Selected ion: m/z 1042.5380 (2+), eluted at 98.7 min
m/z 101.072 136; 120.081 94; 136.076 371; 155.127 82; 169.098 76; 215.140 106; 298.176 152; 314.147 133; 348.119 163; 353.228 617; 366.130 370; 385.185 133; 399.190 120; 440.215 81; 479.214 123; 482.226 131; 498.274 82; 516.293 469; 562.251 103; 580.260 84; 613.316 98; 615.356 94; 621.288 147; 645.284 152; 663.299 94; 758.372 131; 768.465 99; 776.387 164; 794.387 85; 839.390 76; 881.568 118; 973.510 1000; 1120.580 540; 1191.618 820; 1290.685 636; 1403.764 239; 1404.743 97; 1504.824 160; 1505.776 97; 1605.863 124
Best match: YSDLTTLVAFPSSSVYPTK[+8.0142]
Confidence in the match: 99%
PTMs: a heavy SILAC label on K19
Formula: C90[13C]6H146N18[15N]2O31
Theoretical neutral mass: 2083.0605 Da
Mass error: +0.5 ppm
Intensity explained: 78%
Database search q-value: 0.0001
From protein: DNA replication licensing factor MCM3 (MCM3, P25205)
Residues: 159-177
Taxon: Homo sapiens
Order not shown by the fragments: Y1-D3, P11-S14, P17-T18
Fragment matches:
m/z 101.072 136 [?]; 120.081 94 [imm F]; 136.076 371 [imm Y]; 155.127 82 [y1]; 169.098 76 [?]; 215.140 106 [int(LT)]; 298.176 152 [?]; 314.147 133 [?]; 348.119 163 [b3-H2O]; 353.228 617 [y3]; 366.130 370 [b3]; 385.185 133 [?]; 399.190 120 [?]; 440.215 81 [?]; 479.214 123 [b4]; 482.226 131 [?]; 498.274 82 [?]; 516.293 469 [y4]; 562.251 103 [b5-H2O]; 580.260 84 [b5]; 613.316 98 [?]; 615.356 94 [y5]; 621.288 147 [int(PSSSVY)]; 645.284 152 [?]; 663.299 94 [b6-H2O]; 758.372 131 [?]; 768.465 99 [?]; 776.387 164 [b7-H2O]; 794.387 85 [b7]; 839.390 76 [?]; 881.568 118 [?]; 973.510 1000 [y9]; 1120.580 540 [y10]; 1191.618 820 [y11]; 1290.685 636 [y12]; 1403.764 239 [y13]; 1404.743 97 [?]; 1504.824 160 [y14]; 1505.776 97 [?]; 1605.863 124 [y15]

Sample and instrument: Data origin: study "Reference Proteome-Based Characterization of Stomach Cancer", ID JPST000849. Source species: Homo sapiens. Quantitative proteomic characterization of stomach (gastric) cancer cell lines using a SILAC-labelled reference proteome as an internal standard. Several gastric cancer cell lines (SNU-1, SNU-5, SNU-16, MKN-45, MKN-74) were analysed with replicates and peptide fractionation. Protein digestion was performed with trypsin. Measured on Q Exactive (HCD).